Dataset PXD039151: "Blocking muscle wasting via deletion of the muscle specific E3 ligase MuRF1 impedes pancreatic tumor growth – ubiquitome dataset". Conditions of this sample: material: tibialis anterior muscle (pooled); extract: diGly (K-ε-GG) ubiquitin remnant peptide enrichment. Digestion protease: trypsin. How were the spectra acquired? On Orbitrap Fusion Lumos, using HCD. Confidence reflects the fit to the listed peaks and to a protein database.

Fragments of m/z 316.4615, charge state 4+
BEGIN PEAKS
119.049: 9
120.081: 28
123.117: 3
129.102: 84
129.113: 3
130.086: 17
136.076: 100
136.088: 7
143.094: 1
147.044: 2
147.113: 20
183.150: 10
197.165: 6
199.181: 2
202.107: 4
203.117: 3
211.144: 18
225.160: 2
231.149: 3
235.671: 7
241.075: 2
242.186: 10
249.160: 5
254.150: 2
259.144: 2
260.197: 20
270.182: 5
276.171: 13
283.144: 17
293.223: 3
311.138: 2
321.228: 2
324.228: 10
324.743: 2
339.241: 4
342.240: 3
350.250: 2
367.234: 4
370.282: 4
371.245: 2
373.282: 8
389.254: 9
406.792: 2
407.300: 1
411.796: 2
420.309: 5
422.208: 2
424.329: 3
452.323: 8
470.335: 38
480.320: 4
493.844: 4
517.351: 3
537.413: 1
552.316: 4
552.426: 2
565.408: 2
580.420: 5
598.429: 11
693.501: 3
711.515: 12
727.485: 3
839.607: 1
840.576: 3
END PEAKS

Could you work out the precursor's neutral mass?
By the relation M = (m/z − 1.00728) × 4, M is 1261.817 Da.

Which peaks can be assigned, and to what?
147.113 = y1 +K, 260.197 = y2 +L, 373.282 = y3 +L, 470.335 = y4 +P, 235.671 = y4^2+, 598.429 = y5 +K, 711.515 = y6 +I, 839.607 = y7 +K, 420.309 = y7^2+, 493.844 = y8^2+ +F, 552.316 = b4, 129.102 = y1-H2O, 130.086 = y1-NH3, 242.186 = y2-H2O, 452.323 = y4-H2O, 411.796 = y7-NH3^2+, 259.144 = b2-H2O, 249.160 = a2, 183.150 = int(PL-CO), 211.144 = int(PL), 276.171 = int(FK), 283.144 = int(YF-CO), 311.138 = int(YF), 324.228 = int(PLL), 339.241 = int(IKP), 370.282 = int(KIK), 389.254 = int(FKI), 517.351 = int(FKIK), 120.081 = imm F, 136.076 = imm Y

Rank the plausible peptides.
LYFKIKPLLK
Match confidence: almost certain, 99%

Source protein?
Myosin-4 (Myh4, Q5SX39), residues 836 to 845; it is shared, with other genes numbering 3.